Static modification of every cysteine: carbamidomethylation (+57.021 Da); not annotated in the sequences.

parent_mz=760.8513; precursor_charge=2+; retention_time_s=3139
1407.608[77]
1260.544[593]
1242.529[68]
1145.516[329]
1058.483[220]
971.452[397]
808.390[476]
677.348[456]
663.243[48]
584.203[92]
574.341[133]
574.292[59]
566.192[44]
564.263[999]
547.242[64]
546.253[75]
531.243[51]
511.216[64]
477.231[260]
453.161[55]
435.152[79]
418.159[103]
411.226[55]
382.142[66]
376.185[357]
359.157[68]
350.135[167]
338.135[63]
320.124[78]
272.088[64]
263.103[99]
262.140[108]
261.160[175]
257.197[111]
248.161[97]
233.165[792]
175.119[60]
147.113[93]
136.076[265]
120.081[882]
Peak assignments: 147.113 y1, 262.140 y2, 477.231 y4, 564.263 y5, 677.348 y6, 808.390 y7, 971.452 y8, 1058.483 y9, 1260.544 y11, 1407.608 y12, 261.160 b2, 376.185 b3, 1145.516 b10, 359.157 y3-NH3, 546.253 y5-H2O, 547.242 y5-NH3, 1242.529 b11-NH3, 233.165 a2, 263.103 int(FD), 320.124 int(SSY-H2O), 338.135 int(SSY), 350.135 int(FDS), 382.142 int(SYM), 418.159 int(STND), 453.161 int(DSSY), 120.081 imm F, 136.076 imm Y
Rank 1: LFDSSYMISTNDK [0.99]
Mods: none; Formula: C66H101N15O24S; Monoisotopic mass: 1519.6865 Da; Precursor error: +1.0 ppm; Backbone bonds with an ion: 12 of 12; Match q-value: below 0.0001; Neutral mass: 1519.688 Da; Residues whose order the peaks leave open: none

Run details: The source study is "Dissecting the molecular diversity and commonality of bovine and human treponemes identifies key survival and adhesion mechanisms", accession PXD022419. Sample details: organism: Treponema phagedenis; material: cell pellet. The proteins were cleaved with trypsin. Run on Q Exactive.